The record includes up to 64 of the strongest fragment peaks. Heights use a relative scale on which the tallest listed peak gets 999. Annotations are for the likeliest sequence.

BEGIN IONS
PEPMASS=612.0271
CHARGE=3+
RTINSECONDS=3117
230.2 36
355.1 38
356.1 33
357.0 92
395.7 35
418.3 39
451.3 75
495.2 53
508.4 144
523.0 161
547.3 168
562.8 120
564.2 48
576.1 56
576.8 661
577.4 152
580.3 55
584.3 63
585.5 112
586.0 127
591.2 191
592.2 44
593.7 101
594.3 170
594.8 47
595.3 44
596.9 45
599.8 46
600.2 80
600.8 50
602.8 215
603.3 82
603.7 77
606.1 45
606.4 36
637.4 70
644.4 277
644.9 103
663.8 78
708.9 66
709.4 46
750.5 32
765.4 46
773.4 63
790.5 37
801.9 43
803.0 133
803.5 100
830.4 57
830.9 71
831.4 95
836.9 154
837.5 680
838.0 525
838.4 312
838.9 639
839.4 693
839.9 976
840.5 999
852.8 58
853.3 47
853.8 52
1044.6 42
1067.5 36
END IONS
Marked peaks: 418.3 b1, 451.3 y1, 508.4 y2, 523.0 y7++, 547.3 b2, 600.8 y8++, 637.4 y3, 644.4 y9++, 708.9 y10++, 773.4 b4-NH3, 790.5 b4, 1044.6 y7
Candidate: (tmtpro)-LESRPPNVEGK(tmtpro) (good)
Chemical formula: C68[13C]14H138N18[15N]4O24; Calculated monoisotopic mass: 1833.0605 Da; Matched intensity: 12%; Cleavages seen: 7 of 10; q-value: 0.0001; Observed mass: 1833.059 Da

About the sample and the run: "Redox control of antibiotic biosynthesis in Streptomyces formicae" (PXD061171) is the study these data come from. The sample comes from Streptomyces formicae. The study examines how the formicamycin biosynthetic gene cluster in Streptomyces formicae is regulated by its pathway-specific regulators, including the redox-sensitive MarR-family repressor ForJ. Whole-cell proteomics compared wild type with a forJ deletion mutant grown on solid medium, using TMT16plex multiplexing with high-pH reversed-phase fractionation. Sample conditions: material: whole-cell biomass; medium: SFM agar; time: 5 days growth. Digest: trypsin. Mass spectrometer: Orbitrap Eclipse. Fragmentation method: CID. Expect fragment mass errors of up to 0.5 m/z.